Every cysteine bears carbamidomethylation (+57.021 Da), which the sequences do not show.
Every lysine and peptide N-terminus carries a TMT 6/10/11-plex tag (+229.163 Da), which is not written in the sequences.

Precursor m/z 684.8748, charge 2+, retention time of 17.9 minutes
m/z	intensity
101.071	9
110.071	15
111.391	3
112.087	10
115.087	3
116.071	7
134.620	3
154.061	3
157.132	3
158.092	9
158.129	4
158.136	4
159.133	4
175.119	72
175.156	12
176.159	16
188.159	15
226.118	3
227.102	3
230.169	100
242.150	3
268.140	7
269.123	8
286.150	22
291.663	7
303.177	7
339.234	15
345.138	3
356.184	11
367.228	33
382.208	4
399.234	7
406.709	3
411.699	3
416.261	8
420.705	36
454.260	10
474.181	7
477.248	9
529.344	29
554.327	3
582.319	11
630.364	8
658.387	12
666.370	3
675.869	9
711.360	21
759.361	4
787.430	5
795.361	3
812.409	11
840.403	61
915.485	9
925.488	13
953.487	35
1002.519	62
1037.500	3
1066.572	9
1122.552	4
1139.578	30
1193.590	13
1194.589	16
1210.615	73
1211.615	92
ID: HSQEELLQR, 99%
Molecular formula: C55[13C]4H98N17[15N]O19 | Calculated monoisotopic mass: 1367.7360 Da | Backbone bonds with an ion: 8 of 8 | Stretches of unproven order: none
Identified fragments:
101.071	9	immonium Q
110.071	15	immonium H
111.391	3	unassigned
112.087	10	immonium R-NH3
115.087	3	unassigned
116.071	7	unassigned
134.620	3	unassigned
154.061	3	unassigned
157.132	3	unassigned
158.092	9	y1-NH3
158.129	4	unassigned
158.136	4	unassigned
159.133	4	unassigned
175.119	72	y1
175.156	12	unassigned
176.159	16	unassigned
188.159	15	unassigned
226.118	3	unassigned
227.102	3	unassigned
230.169	100	intact tag
242.150	3	int(LQ)
268.140	7	unassigned
269.123	8	unassigned
286.150	22	y2-NH3
291.663	7	unassigned
303.177	7	y2
339.234	15	a1
345.138	3	int(SQE)
356.184	11	b4(2+)
367.228	33	b1
382.208	4	unassigned
399.234	7	y3-NH3
406.709	3	unassigned
411.699	3	b5-H2O(2+)
416.261	8	y3
420.705	36	b5(2+)
454.260	10	b2
474.181	7	int(SQEE)
477.248	9	b6(2+)
529.344	29	y4
554.327	3	a3
582.319	11	b3
630.364	8	unassigned
658.387	12	y5
666.370	3	unassigned
675.869	9	parent-H2O(2+)
711.360	21	b4
759.361	4	unassigned
787.430	5	y6
795.361	3	unassigned
812.409	11	a5
840.403	61	b5
915.485	9	y7
925.488	13	a6
953.487	35	b6
1002.519	62	y8
1037.500	3	unassigned
1066.572	9	b7
1122.552	4	unassigned
1139.578	30	unassigned
1193.590	13	unassigned
1194.589	16	unassigned
1210.615	73	unassigned
1211.615	92	unassigned

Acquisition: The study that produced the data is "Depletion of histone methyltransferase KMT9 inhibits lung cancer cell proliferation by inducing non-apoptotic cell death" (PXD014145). The material is from Homo sapiens. The study asks what the histone methyltransferase KMT9 does in lung cancer cells. A549 lung adenocarcinoma cells were transfected with control siRNA or siRNA against KMT9alpha (4 replicates each), and proteomes were compared by TMT multiplexing alongside RNA-Seq and functional assays. Experimental condition: strain: A549; material: cells; time: 3 days after transfection; medium: DMEM with 10% fetal calf serum; mixed conditions: siControl and siKMT9alpha knock-down, 4 replicates each. Proteins were cut into peptides with trypsin. The mass spectrometer used was Q Exactive, with HCD as the fragmentation method.